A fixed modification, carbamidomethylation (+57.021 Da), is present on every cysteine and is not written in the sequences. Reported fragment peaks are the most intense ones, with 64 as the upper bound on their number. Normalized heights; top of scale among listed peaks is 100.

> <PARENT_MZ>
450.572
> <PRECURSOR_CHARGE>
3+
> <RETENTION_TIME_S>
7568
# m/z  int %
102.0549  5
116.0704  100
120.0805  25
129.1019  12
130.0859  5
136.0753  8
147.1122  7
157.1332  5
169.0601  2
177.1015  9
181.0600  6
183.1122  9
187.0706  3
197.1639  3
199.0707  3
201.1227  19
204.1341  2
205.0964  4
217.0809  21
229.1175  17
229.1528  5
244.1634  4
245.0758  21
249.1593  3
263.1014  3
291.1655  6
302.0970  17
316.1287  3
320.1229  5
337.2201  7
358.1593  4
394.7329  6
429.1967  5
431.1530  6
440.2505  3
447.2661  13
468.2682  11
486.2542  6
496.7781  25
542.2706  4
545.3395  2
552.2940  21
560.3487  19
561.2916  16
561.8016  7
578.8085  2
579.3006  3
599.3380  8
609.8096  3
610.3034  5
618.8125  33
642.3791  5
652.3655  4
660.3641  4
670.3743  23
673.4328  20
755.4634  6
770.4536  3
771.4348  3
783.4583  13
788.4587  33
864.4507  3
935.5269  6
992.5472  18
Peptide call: IN(+0.98)EGFDLLRSGK, probability 99%
Mods: deamidation on N2
Molecular formula: C59H96N16O20
Theoretical neutral mass: 1348.6987 Da
Explained intensity: 61%
Measured neutral mass: 1348.694 Da
Order taken from the database: none
Annotated peaks:
| m/z | ion |
|---|---|
| 147.1122 | y1 |
| 204.1341 | y2 |
| 291.1655 | y3 |
| 447.2661 | y4 |
| 560.3487 | y5 |
| 673.4328 | y6 |
| 337.2201 | y6 2+ |
| 788.4587 | y7 |
| 394.7329 | y7 2+ |
| 935.5269 | y8 |
| 468.2682 | y8 2+ |
| 992.5472 | y9 |
| 496.7781 | y9 2+ |
| 618.8125 | y11 2+ |
| 229.1175 | b2 |
| 358.1593 | b3 |
| 129.1019 | y1-H2O |
| 130.0859 | y1-NH3 |
| 770.4536 | y7-H2O |
| 771.4348 | y7-NH3 |
| 552.2940 | y10-H2O 2+ |
| 609.8096 | y11-H2O 2+ |
| 610.3034 | y11-NH3 2+ |
| 201.1227 | a2 |
| 169.0601 | internal-EG-H2O |
| 177.1015 | internal-GF-CO |
| 187.0706 | internal-EG |
| 205.0964 | internal-GF |
| 217.0809 | internal-N(+0.98)E-CO |
| 245.0758 | internal-N(+0.98)E |
| 263.1014 | internal-FD |
| 302.0970 | internal-N(+0.98)EG |
| 320.1229 | internal-GFD |
| 102.0549 | E immonium |
| 120.0805 | F immonium |

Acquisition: The specimen is from Homo sapiens. Conditions of this sample: material: colorectal tissue, microdissected cells (FFPE); clinical group: normal mucosa. The enzyme used for digestion was trypsin. Fragment ions were generated by HCD.